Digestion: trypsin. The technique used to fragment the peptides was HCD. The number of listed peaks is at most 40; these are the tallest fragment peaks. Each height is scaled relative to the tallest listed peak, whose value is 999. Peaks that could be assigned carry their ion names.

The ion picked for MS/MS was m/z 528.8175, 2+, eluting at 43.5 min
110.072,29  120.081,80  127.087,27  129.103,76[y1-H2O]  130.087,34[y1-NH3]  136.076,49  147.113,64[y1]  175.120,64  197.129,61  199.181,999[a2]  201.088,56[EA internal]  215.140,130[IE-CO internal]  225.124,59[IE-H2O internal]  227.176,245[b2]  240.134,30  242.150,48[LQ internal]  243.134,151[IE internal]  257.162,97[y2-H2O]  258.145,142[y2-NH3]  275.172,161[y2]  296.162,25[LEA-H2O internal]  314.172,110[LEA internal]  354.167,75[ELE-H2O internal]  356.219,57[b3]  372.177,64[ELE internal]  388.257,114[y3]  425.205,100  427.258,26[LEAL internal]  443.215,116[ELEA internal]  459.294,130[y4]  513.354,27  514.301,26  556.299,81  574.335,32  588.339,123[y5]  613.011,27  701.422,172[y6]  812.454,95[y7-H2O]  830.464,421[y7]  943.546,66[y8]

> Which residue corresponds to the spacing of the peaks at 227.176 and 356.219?
Subtraction gives 129.043, which matches the residue mass of glutamate (E) (129.043).

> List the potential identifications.
#1 LIELEALQK (0.99)

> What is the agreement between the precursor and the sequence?
The m/z should be 528.8186 in theory, so the error is -2.1 ppm.

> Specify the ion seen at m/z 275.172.
Assignment for m/z 275.172: y2, i.e. the last 2 residues (QK), charge 1+.

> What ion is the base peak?
m/z 199.181 is labelled a2, which refers to the first 2 residues (LI), charge 1+, minus CO.